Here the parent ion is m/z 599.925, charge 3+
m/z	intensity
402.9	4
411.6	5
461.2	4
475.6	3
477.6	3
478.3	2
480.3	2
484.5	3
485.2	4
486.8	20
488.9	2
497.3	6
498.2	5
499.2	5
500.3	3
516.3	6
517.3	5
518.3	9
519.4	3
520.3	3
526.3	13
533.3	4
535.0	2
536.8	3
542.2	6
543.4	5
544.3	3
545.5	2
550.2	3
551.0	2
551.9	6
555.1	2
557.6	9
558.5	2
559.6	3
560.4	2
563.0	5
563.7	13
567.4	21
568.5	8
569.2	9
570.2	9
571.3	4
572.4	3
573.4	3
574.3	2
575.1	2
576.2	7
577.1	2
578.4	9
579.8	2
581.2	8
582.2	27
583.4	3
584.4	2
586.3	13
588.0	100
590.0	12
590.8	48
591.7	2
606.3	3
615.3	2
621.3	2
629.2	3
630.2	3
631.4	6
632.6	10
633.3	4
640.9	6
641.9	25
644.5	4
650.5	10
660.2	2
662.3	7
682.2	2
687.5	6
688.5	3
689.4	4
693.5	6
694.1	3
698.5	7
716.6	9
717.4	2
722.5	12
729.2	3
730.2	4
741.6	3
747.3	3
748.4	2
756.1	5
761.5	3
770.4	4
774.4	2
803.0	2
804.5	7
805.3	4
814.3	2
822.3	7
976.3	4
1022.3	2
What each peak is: 461.2 [y4], 516.3 [b6], 518.3 [y5], 519.4 [y5 M+1], 526.3 [y10^2], 570.2 [b7-17], 571.3 [b7-17 M+1], 641.9 [y12^2], 662.3 [y7], 747.3 [b8], 822.3 [y8], 976.3 [b10]
Proposed sequence: GNSGSLAC(cam)TQC(cam)GSGGTQR
Certainty: 0.99
Molecular formula: C66H112N26O29S2 | Calculated mass: 1796.7530 Da | Matched intensity: 14% | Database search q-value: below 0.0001 | Residues the ladder does not order: G1-L6, A7-C8, T9-Q10, G12-S13, G15-R18

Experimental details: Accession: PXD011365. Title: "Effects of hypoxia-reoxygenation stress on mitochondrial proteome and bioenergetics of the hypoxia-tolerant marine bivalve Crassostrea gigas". Species: Magallana gigas. Sample details: material: gill mitochondria; extract: phosphoprotein-enriched mitochondrial proteins. Enzymatic digestion was performed using trypsin. The fragment scans are low resolution (about ±0.5 m/z).